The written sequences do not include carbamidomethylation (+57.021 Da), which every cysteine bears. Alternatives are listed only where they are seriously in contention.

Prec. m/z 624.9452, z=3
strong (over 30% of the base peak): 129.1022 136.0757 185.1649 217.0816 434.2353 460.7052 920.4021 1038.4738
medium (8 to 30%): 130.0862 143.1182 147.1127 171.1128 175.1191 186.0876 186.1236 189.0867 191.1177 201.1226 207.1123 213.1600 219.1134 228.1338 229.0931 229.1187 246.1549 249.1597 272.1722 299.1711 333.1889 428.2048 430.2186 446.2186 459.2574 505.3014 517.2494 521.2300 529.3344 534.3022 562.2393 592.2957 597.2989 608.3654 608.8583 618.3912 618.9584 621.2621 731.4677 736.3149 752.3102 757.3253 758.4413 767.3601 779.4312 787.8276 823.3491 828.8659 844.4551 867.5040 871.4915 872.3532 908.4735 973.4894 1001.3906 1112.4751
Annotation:
175.12 → y1
246.15 → y2
1112.48 → y9
621.26 → y10^2
752.31 → y12^2
787.83 → y13^2
171.11 → b2
299.17 → b3
143.12 → a2
Interpretation: LGQAFDESTGKCDW(+31.99)AR
Match confidence: very low, 35%
Close rivals: none of these (moderate, 65%)

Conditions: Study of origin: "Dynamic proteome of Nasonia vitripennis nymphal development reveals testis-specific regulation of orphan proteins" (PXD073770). This sample is of Nasonia vitripennis origin. Peptides were generated by digestion with trypsin. The mass spectrometer used for acquisition was Q Exactive HF.